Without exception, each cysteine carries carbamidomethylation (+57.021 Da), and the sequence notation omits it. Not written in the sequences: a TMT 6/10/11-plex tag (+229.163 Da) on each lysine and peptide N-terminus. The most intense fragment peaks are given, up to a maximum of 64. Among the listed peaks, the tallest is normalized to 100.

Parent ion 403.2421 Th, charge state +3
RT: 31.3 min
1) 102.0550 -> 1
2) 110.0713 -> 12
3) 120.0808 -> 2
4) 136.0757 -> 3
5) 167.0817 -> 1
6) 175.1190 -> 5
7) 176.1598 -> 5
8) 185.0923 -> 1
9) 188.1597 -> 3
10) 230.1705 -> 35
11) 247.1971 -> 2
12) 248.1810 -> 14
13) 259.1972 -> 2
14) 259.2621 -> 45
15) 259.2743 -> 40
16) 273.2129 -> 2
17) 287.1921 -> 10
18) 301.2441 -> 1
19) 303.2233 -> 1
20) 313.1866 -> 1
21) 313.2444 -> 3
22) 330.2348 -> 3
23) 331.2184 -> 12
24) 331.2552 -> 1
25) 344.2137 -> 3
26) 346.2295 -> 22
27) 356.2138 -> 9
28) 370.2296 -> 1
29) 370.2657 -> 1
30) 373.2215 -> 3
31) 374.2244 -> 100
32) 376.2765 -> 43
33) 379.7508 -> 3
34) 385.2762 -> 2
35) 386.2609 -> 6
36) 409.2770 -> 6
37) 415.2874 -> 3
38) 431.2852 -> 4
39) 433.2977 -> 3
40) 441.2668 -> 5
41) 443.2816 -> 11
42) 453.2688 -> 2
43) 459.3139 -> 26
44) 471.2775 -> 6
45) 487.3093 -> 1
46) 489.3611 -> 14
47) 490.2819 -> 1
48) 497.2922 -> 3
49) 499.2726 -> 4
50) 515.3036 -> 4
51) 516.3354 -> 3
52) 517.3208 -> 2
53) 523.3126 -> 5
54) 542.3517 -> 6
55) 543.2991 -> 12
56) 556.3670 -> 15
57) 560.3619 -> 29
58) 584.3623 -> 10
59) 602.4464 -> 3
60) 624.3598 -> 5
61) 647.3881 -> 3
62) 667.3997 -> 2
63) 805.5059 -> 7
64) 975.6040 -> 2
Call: GSPITM[+15.9949]K [secure, 99%]
Modifications: oxidation on M6 | Molecular formula: C47[13C]8H96N10[15N]2O15S | Precursor mass error: -0.3 ppm | Cleavages seen: 6 of 6 | Precursor neutral mass: 1206.704 Da | Order not fixed by the main ion series: none
Explained peaks:
1) 102.0550 -> 1 "?"
2) 110.0713 -> 12 "?"
3) 120.0808 -> 2 "?"
4) 136.0757 -> 3 "?"
5) 167.0817 -> 1 "?"
6) 175.1190 -> 5 "?"
7) 176.1598 -> 5 "?"
8) 185.0923 -> 1 "?"
9) 188.1597 -> 3 "?"
10) 230.1705 -> 35 "intact tag"
11) 247.1971 -> 2 "?"
12) 248.1810 -> 14 "?"
13) 259.1972 -> 2 "a1"
14) 259.2621 -> 45 "?"
15) 259.2743 -> 40 "?"
16) 273.2129 -> 2 "?"
17) 287.1921 -> 10 "b1"
18) 301.2441 -> 1 "?"
19) 303.2233 -> 1 "?"
20) 313.1866 -> 1 "?"
21) 313.2444 -> 3 "?"
22) 330.2348 -> 3 "?"
23) 331.2184 -> 12 "?"
24) 331.2552 -> 1 "?"
25) 344.2137 -> 3 "?"
26) 346.2295 -> 22 "a2"
27) 356.2138 -> 9 "b2-H2O"
28) 370.2296 -> 1 "?"
29) 370.2657 -> 1 "?"
30) 373.2215 -> 3 "?"
31) 374.2244 -> 100 "b2"
32) 376.2765 -> 43 "y1"
33) 379.7508 -> 3 "?"
34) 385.2762 -> 2 "?"
35) 386.2609 -> 6 "?"
36) 409.2770 -> 6 "?"
37) 415.2874 -> 3 "?"
38) 431.2852 -> 4 "?"
39) 433.2977 -> 3 "?"
40) 441.2668 -> 5 "?"
41) 443.2816 -> 11 "a3"
42) 453.2688 -> 2 "b3-H2O"
43) 459.3139 -> 26 "y2-CH4SO"
44) 471.2775 -> 6 "b3"
45) 487.3093 -> 1 "?"
46) 489.3611 -> 14 "?"
47) 490.2819 -> 1 "?"
48) 497.2922 -> 3 "?"
49) 499.2726 -> 4 "?"
50) 515.3036 -> 4 "?"
51) 516.3354 -> 3 "?"
52) 517.3208 -> 2 "?"
53) 523.3126 -> 5 "y2"
54) 542.3517 -> 6 "?"
55) 543.2991 -> 12 "?"
56) 556.3670 -> 15 "a4"
57) 560.3619 -> 29 "y3-CH4SO"
58) 584.3623 -> 10 "b4"
59) 602.4464 -> 3 "?"
60) 624.3598 -> 5 "y3"
61) 647.3881 -> 3 "?"
62) 667.3997 -> 2 "b5-H2O"
63) 805.5059 -> 7 "?"
64) 975.6040 -> 2 "?"

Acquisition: The sample was sourced from Bacillus subtilis PY79. Spores lysed in 8 M urea, reduced with TCEP, alkylated with chloroacetamide, digested with LysC and trypsin, C18 desalted, TMT10plex labelled, high-pH reversed-phase fractionated into 8 fractions; nano-UPLC C18 with Orbitrap Fusion Lumos HCD data-dependent acquisition. Sample conditions: strain: PY79; material: mature spores; extract: high pH reversed-phase peptide fraction; fraction: 5. The proteins underwent trypsin digestion.